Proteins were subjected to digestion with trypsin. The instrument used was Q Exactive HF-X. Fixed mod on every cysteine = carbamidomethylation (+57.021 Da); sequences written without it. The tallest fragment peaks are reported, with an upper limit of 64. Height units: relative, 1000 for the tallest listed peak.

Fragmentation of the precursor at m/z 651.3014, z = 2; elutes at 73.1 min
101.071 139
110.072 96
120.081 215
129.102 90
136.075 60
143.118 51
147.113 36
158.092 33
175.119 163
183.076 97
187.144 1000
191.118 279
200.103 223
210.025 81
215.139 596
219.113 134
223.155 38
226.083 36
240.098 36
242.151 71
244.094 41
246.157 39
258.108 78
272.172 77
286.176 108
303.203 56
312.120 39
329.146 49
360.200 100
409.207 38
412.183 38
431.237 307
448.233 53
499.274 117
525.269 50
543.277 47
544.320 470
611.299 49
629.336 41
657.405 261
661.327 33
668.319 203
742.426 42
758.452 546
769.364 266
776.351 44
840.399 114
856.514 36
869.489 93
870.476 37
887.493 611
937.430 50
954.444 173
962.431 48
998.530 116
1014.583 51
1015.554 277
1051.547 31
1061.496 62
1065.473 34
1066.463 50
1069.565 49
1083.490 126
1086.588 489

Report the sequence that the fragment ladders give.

The 2+ precursor at m/z 651.3014 corresponds to a neutral mass of 1300.588 Da.

Stepping through the y ions from the C-terminus, beginning from water plus a proton (19.018):
y1 175.119: +156.101 = R
y3 448.233: +273.114 = a gap consistent with C(+57.02) + L/I, or S + W
y4 611.299: +163.066 = Y
y5 668.319: +57.020 = G
y6 769.364: +101.045 = T
y7 840.399: +71.035 = A
y8 954.444: +114.045 = N
y9 1083.490: +129.046 = E
From the last y ion up to MH+: 218.11 = a gap consistent with A + F

So far the sequence reads (218.11 Da)ENATGY(273.114 Da)R, with masses in place of the unread parts.

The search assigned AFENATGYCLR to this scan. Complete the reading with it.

AF accounts for the 218.11 gap (calc. 218.106).
C(cam)L accounts for the 273.114 gap (calc. 273.115).
The peptide's calculated mass is 1300.587 Da.

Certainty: very strong, 99%
Fragment matches: 175.119 y_1 +R; 448.233 y_3 +CL; 611.299 y_4 +Y; 668.319 y_5 +G; 769.364 y_6 +T; 840.399 y_7 +A; 954.444 y_8 +N; 1083.490 y_9 +E; 219.113 b_2 +AF; 158.092 y_1-NH3; 1065.473 y_9-H2O; 1066.463 y_9-NH3; 191.118 a_2; 120.081 F immonium; 136.075 Y immonium
Apparently also in the isolation window: TLAQETIIANAR (2+, m/z 650.86): 215.139 b_2; 246.157 y_2; 286.176 b_3; 360.200 y_3; 431.237 y_4; 543.277 b_5; 544.320 y_5; 657.405 y_6; 758.452 y_7; 887.493 y_8; 1015.554 y_9; 1086.588 y_10